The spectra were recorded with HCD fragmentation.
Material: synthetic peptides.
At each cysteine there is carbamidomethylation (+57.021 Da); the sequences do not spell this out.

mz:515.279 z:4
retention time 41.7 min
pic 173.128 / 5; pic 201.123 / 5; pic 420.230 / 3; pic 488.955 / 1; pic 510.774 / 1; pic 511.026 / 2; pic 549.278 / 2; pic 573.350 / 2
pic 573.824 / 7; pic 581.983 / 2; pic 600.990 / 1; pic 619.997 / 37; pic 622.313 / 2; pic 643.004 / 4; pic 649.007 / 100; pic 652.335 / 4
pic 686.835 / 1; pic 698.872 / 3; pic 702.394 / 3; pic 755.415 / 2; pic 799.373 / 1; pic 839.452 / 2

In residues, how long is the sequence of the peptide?
Length: 18 residues.

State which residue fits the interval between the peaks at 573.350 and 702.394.
The gap is 129.044, which matches glutamate (E), residue mass 129.043.

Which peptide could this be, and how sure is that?
ISGGPHISYPPLHEWVLR
Reliability: 0.99
Close rivals: -

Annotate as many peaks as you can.
573.350 (y4), 702.394 (y5 +E), 839.452 (y6 +H), 420.230 (y6++), 573.824 (y9++ +PPL), 698.872 (y11++ +SY), 755.415 (y12++ +I), 581.983 (y14+++ +PH), 600.990 (y15+++ +G), 619.997 (y16+++ +G), 649.007 (y17+++ +S), 201.123 (b2 +IS), 549.278 (b6), 173.128 (a2), 510.774 (parent-H2O++++), 511.026 (parent-NH3++++)

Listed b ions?
b2 and b6.

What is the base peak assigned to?
Peak m/z 649.007 -> y17+++: the last 17 residues (SGGPHISYPPLHEWVLR), charge 3+.